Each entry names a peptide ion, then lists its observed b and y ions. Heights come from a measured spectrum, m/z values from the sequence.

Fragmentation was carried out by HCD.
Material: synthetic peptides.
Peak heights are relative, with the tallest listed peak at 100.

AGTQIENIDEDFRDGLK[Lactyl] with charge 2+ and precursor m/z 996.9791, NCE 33
129.066(24) <b2+>
230.114(49) <b3+>
358.172(100) <b4+>
471.256(30) <b5+>
961.461(25) <y16++>
1051.505(53) <y8+>
1166.532(82) <y9+>
1279.616(34) <y10+>
1393.659(67) <y11+>
1522.702(65) <y12+>

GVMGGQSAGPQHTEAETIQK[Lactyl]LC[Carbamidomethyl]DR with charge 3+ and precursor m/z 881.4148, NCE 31
157.097(65) <b2+>
175.119(100) <y1+>
288.138(18) <b3+>
290.146(6) <y2+>
345.159(16) <b4+>
554.254(10) <b12++>
563.261(1) <y4+>
617.271(4) <b7+>
688.308(5) <b8+>
768.372(4) <y12++>
769.339(1) <b16++>
819.862(4) <b17++>
876.404(8) <b18++>
891.435(2) <y6+>
900.931(40) <y14++>
940.434(11) <b19++>
1004.519(1) <y7+>
1040.492(4) <b20++>
1105.567(2) <y8+>
1178.053(9) <y21++>
1293.108(1) <y23++>
1337.590(1) <b14+>
1537.670(2) <b16+>
1638.718(5) <b17+>

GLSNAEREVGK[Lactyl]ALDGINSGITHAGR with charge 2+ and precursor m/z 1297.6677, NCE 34
175.119(37) <y1+>
258.145(51) <b3+>
372.188(100) <b4+>
443.225(93) <b5+>
1581.834(42) <y15+>